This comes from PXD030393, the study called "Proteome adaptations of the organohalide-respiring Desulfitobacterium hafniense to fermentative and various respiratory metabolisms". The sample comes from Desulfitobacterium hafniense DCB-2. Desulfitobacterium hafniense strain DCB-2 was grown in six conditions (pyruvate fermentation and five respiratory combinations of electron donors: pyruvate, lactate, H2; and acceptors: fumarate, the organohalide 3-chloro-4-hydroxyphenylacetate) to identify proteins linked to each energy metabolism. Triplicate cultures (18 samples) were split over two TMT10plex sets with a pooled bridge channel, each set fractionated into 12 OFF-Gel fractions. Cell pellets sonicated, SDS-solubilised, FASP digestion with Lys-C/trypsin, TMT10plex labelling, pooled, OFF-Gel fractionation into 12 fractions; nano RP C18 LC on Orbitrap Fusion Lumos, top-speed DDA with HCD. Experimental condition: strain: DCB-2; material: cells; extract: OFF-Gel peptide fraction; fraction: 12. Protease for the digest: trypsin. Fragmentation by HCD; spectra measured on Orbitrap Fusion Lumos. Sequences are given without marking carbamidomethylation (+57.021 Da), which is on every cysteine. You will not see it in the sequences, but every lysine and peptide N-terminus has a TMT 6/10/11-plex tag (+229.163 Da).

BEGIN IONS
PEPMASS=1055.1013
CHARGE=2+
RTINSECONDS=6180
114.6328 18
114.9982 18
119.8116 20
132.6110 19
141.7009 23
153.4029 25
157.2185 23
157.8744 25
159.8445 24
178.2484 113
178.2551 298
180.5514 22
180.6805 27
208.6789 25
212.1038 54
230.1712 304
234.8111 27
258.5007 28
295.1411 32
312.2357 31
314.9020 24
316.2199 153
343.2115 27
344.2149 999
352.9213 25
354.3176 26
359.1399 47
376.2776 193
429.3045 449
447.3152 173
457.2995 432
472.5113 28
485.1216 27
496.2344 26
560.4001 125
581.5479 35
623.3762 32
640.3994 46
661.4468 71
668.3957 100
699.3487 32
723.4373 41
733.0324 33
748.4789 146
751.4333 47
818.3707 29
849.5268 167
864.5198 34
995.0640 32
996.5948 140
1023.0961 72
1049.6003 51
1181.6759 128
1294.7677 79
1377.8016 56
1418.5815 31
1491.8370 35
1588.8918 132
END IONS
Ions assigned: 376.2776 y1 +K, 447.3152 y2 +A, 560.4001 y3 +L, 661.4468 y4 +T, 748.4789 y5 +S, 849.5268 y6 +T, 996.5948 y7 +F, 1181.6759 y9 +GQ, 1294.7677 y10 +L, 344.2149 b1 +N, 457.2995 b2 +I, 668.3957 b4 +PN, 1377.8016 y11-CH4SO, 1491.8370 y12-CH4SO, 1588.8918 y13-CH4SO, 751.4333 b5-CH4SO, 864.5198 b6-CH4SO, 1049.6003 b8-CH4SO, 316.2199 a1, 429.3045 a2, 640.3994 a4, 1023.0961 parent-CH4SO^2, 212.1038 int(PN), 359.1399 int(PNM[Oxidation]), 230.1712 tag ion
Putative peptide: NIPNM[Oxidation]LGQFTSTLAK
Reliability: 99%
Other contenders: none in contention
Explained intensity: 77%
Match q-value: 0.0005
Neutral mass: 2108.188 Da
Order taken from the database: P3-N4, G7-Q8